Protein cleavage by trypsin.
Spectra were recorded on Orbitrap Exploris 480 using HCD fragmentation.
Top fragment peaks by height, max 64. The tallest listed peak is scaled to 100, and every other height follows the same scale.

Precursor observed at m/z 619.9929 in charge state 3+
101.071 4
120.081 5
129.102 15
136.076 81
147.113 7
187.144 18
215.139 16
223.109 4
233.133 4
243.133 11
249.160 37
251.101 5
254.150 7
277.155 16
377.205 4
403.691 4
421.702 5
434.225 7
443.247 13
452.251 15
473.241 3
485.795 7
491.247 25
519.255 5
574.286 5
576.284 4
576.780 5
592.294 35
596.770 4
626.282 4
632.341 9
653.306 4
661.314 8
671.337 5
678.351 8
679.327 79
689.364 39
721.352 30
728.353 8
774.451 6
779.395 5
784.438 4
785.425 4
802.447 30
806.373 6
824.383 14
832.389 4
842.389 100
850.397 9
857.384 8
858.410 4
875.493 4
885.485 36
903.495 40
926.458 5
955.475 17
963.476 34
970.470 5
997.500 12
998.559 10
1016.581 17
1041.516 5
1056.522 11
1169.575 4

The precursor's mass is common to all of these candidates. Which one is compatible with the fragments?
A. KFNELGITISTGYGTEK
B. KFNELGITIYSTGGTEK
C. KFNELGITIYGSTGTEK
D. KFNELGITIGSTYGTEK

B, sequence KFNELGITIYSTGGTEK. Compare the matched b and y ions: 14 for A, 17 for B, 15 for C and 14 for D.

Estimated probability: 0.99
Assignments:
y8	842.389
imm(Y)	136.076
y7	679.327
b8	903.495
b6	689.364
int IY-CO	249.160
b8-H2O	885.485
y6	592.294
b7	802.447
y5	491.247
int IT-CO	187.144
b9	1016.581
y9	955.475
int IT	215.139
int IY	277.155
y1-H2O	129.102
b8^2+	452.251
y8-H2O	824.383
b8-H2O^2+	443.247
int EL	243.133
y10	1056.522
b5	632.341
y7-H2O	661.314
y1	147.113
y4	434.225
a7	774.451
y6-H2O	574.286
imm(F)	120.081
int YS	251.101
b4	519.255
y8^2+	421.702
int YS-CO	223.109
y3	377.205
b7-NH3	785.425
b7-H2O	784.438
y5-H2O	473.241